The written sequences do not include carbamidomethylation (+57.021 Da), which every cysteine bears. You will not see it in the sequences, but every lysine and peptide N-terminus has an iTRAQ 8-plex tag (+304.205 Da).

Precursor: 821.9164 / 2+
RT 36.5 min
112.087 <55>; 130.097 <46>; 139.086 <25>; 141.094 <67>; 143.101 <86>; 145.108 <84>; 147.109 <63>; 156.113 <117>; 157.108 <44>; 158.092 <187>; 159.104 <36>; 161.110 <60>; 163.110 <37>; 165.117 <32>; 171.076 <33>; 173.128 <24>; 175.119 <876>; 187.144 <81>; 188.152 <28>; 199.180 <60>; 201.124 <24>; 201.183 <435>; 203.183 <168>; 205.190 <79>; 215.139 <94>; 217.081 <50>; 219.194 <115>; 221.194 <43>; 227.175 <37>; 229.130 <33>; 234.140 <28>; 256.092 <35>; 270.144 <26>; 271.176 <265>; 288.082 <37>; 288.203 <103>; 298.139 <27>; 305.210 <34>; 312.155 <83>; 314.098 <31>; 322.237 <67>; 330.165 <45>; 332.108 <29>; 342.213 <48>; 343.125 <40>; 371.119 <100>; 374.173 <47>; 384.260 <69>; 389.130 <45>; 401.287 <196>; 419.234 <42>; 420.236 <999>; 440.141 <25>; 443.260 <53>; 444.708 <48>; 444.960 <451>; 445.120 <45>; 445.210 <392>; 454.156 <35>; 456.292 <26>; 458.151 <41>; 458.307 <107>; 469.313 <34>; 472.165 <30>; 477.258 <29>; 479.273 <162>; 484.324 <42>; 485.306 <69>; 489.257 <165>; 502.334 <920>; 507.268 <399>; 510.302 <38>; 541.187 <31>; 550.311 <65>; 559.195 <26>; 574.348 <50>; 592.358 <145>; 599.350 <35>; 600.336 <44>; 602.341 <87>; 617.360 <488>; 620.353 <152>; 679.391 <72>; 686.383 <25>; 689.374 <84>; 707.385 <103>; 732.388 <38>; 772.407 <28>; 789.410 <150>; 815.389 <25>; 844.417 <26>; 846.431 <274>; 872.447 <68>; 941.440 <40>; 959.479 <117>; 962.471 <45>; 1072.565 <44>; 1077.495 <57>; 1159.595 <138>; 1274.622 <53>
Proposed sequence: DSLSM[+15.9949]GDDTLLR
Assignment confidence: 99%
PTMs: oxidation on M5 | Monoisotopic mass: 1641.8187 Da | Share of listed intensity explained: 64% | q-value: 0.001 | Source protein: Receptor-type tyrosine-protein phosphatase N2 (Ptprn2, Q63475) | Observed mass: 1641.818 Da
Explained peaks: b1 at 420.236 | y4 at 502.334 | y1 at 175.119 | y5 at 617.360 | b2 at 507.268 | y2-NH3 at 271.176 | y3 at 401.287 | y1-NH3 at 158.092 | b2-H2O at 489.257 | a2 at 479.273 | b3 at 620.353 | y7 at 789.410 | a3 at 592.358 | y11-CH4SO at 1159.595 | y9-CH4SO at 959.479 | y2 at 288.203 | b4 at 707.385 | TL internal at 215.139 | b3-H2O at 602.341 | b4-H2O at 689.374 | DTL-H2O internal at 312.155 | TL-CO internal at 187.144 | a4 at 679.391 | y3-NH3 at 384.260 | y4-NH3 at 485.306 | y8-CH4SO at 872.447 | LL-CO internal at 199.180 | b8-CH4SO at 1077.495 | immonium R-NH3 at 112.087 | DT internal at 217.081 | GDDT internal at 389.130 | DTL internal at 330.165 | b7-CH4SO at 962.471 | y1-H2O at 157.108 | y5-NH3 at 600.336 | y10-CH4SO at 1072.565 | y4-H2O at 484.324 | y6 at 732.388 | GDD internal at 288.082 | LL internal at 227.175 | y5-H2O at 599.350 | intact tag at 305.210 | DDT-H2O internal at 314.098 | DDT internal at 332.108 | SL-CO internal at 173.128 | SL internal at 201.124

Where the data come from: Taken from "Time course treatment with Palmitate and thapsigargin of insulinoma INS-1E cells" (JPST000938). The analysed material came from Rattus rattus. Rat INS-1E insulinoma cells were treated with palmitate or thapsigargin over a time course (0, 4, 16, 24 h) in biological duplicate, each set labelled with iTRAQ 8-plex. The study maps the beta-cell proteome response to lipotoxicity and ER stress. Sample conditions: material: INS-1E insulinoma cells; strain: INS-1E. The protein sample was treated with trypsin for digestion. Recorded with HCD fragmentation (instrument: LTQ Orbitrap Velos).